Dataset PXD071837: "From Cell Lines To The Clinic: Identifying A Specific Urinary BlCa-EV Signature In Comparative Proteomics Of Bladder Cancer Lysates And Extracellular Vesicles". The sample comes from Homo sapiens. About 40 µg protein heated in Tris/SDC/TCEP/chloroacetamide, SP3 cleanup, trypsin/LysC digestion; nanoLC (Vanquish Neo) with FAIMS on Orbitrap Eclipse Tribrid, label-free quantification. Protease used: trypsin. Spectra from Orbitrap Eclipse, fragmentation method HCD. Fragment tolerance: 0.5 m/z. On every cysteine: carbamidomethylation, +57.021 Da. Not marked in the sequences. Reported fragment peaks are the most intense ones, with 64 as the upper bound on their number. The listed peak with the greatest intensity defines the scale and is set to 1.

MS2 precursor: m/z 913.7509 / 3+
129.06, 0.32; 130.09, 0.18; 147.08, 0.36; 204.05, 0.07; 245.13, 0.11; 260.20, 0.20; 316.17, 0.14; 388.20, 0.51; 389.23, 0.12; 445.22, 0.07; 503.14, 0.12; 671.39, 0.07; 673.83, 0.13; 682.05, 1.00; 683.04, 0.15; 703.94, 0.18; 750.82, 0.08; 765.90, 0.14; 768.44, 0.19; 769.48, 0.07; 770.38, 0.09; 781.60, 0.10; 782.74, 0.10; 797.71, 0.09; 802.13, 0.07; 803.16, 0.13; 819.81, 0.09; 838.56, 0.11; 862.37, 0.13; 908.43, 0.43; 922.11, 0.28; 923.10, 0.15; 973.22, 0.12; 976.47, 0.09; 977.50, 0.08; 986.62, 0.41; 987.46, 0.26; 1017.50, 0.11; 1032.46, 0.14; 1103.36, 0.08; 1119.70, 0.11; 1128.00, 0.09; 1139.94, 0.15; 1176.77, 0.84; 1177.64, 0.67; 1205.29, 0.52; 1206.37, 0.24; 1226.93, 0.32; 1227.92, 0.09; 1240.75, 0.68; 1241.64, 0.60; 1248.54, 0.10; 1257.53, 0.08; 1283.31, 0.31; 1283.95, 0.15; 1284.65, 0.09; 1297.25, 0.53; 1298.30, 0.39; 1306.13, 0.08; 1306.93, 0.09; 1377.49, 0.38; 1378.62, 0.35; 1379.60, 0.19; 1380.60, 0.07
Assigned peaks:
y1 147.08
y2 260.20
y4 388.20
y5 503.14
y7 671.39
y8 768.44
y13²⁺ 682.05
y16²⁺ 862.37
y19³⁺ 703.94
y20²⁺ 1119.70
y21³⁺ 765.90
b2 245.13
b3 316.17
b4 445.22
b9 1017.50
b12 1377.49
b16²⁺ 922.11
b17²⁺ 986.62
b21²⁺ 1176.77
b22²⁺ 1205.29
b23²⁺ 1240.75
b24²⁺ 1297.25
y1-H2O 129.06
b7-NH3 770.38
b11 or y23²⁺ 1248.54
y4 M+1 389.23
y8 M+1 769.48
b12 M+1 1378.62
Candidate peptides:
  (ac)-AMAEGERTECAEPPRDEPPADGALK	0.99
PTMs: acetylation on the N-terminus; Elemental formula: C112H179N33O43S2; Precursor mass error: +1.2 ppm; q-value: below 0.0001; Protein: Serine/threonine-protein phosphatase 5 (PPP5C, P53041); Observed mass: 2738.231 Da; Residues the ladder does not order: A1-M2, R7-E9, C10-E12, P13-D16, P19-A20